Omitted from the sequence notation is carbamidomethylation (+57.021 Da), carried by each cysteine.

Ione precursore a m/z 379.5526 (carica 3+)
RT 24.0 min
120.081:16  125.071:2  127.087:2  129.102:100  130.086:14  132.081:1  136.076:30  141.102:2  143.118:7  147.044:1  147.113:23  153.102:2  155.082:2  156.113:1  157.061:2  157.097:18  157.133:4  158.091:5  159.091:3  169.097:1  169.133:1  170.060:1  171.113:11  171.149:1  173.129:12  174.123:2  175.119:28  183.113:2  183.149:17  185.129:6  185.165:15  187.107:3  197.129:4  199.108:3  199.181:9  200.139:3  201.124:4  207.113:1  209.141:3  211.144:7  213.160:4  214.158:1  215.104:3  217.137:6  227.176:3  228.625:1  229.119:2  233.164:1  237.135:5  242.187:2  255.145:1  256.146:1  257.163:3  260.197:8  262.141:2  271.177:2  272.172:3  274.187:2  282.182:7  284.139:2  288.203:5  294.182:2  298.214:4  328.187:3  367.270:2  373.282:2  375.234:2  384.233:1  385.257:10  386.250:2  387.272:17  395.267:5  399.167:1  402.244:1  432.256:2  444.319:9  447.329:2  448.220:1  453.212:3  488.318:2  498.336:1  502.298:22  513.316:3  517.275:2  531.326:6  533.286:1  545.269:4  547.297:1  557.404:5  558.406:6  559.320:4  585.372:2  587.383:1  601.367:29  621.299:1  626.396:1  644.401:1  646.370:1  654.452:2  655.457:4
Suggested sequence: HVTDVSLPLR 90%
Mods: none
Chemical formula: C50H85N15O15
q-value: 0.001
Organism: Gallus gallus
Observed mass: 1135.636 Da
Residues whose order the peaks leave open: H1-V2, T3-D4
Assigned peaks: y1+ = 175.119, y2+ = 288.203, y3+ = 385.257, y4+ = 498.336, y5+ = 585.372, b2+ = 237.135, b4+ = 453.212, y1-NH3+ = 158.091, y2-NH3+ = 271.177, b6-H2O+ = 621.299, a2+ = 209.141

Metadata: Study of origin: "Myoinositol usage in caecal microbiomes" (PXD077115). The sample originates from Gallus gallus. Culture cell pellets washed in PBS, lysed in SDS buffer, SDS-PAGE with in-gel trypsin digestion, C18 stage-tip cleanup; label-free LC-MS/MS on Orbitrap; protein-SIP analysis with Sipros4. Experimental condition: material: enrichment culture cell pellet from caecal digesta; treatment: 13C-labelled myo-inositol, 1 mM; dose: 1 mM; time: 8 hour incubation; medium: anaerobic minimal medium, 39 °C. Proteins were subjected to digestion with trypsin. Acquired on Q Exactive HF with HCD.